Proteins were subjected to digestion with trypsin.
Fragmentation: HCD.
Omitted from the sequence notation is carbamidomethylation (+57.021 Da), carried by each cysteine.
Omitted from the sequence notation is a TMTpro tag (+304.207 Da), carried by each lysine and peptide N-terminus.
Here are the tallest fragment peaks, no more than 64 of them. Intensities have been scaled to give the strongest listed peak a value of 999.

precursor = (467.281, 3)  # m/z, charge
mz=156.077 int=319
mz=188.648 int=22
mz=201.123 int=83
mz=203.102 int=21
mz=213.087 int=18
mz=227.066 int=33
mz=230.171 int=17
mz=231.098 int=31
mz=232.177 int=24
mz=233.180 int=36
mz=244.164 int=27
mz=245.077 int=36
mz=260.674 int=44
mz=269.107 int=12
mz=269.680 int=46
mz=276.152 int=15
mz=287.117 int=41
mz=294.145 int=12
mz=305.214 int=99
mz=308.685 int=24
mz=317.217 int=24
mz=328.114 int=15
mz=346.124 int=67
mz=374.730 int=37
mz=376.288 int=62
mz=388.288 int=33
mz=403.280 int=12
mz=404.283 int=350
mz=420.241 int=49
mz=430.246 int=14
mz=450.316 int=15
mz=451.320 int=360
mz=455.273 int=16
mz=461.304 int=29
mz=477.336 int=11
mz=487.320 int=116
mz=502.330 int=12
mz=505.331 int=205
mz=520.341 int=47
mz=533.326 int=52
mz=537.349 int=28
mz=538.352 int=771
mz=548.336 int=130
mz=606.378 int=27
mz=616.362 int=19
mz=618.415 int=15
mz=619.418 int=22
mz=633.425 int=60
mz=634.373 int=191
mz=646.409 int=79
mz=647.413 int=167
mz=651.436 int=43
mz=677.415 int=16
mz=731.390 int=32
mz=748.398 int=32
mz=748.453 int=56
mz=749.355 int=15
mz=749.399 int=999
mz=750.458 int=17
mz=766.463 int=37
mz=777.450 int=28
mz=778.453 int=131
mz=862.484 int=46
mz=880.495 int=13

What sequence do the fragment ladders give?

With m/z 467.281 and charge 3+, the precursor has a neutral mass of 1398.821 Da.

y series, reading in from the C-terminus, initial value water plus a proton (19.018):
y1 451.320: +432.302 = K(+304.21)
y2 538.352: +87.032 = S
y3 651.436: +113.084 = L/I
y4 766.463: +115.027 = D
The last y ion falls 633.37 short of MH+, which corresponds to an unread stretch

b ladder as read from the N-terminus, with a proton (1.007) as the base:
b1 404.283: +403.276 = V with the terminal +304.21
b2 505.331: +101.048 = T
b3 634.373: +129.042 = E
b4 749.399: +115.026 = D
b5 862.484: +113.085 = L/I
MH+ - H2O - last b ion: 519.33 = a gap (could be K(+304.21) + S, in either order)

The matched peptide reads VTEDLSK and has a calculated mass of 1398.822 Da. Caveat: nothing in these steps tells L from I.

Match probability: 0.99
Fragment matches:
internal LS 201.123
internal TE-28 203.102
internal TE-18 213.087
internal ED-18 227.066
internal TE 231.098
internal ED 245.077
y2-18^2+ 260.674
y2^2+ 269.680
cleaved tag 305.214
y3-18^2+ 317.217
internal TED-18 328.114
internal TED 346.124
y4-18^2+ 374.730
a1 376.288
b1 404.283
y1 451.320
a2 477.336
b2-18 487.320
b2 505.331
y2-18 520.341
y2 538.352
a3 606.378
b3-18 616.362
y3-18 633.425
b3 634.373
y3 651.436
b4-18 731.390
y4-18 748.453
b4 749.399
y4 766.463
b5 862.484